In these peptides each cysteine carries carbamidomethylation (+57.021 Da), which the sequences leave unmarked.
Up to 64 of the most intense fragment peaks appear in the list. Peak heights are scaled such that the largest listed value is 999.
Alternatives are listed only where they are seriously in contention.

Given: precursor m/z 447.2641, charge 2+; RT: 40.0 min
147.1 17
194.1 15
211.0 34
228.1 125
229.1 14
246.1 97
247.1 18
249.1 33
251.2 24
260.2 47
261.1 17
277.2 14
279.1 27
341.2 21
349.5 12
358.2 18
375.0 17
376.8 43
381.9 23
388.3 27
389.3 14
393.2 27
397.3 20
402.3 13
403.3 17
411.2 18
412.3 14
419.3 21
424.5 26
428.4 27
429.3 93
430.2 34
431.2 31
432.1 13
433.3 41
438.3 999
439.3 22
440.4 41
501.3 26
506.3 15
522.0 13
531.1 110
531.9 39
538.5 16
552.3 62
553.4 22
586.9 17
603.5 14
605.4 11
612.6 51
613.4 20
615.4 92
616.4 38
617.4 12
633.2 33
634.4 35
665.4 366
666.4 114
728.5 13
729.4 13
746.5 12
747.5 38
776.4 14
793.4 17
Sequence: [Formyl]-LHNLQIK (confidence 0.70); else FDRSKLK (confidence 0.20); else VQLYELK at M+1 (confidence 0.05)
More than one sequence is compatible with the scan.
Neutral mass: 892.514 Da
Matched peaks for the leading candidate:
260.2 y2+
388.3 y3+
501.3 y4+
615.4 y5+
376.8 y6++
279.1 b2+
393.2 b3+
634.4 b5+
747.5 b6+
438.3 precursor-H2O++

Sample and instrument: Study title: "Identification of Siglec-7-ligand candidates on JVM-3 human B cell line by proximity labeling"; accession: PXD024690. Sample organism: Homo sapiens. Sample conditions: strain: JVM-3; material: cells; treatment: Siglec-7-Fc bait; extract: streptavidin pull-down of proximity-biotinylated proteins. The protease used was trypsin. Acquisition details: instrument LTQ Orbitrap Elite, fragmentation CID. Fragment m/z values are accurate only to about 0.5.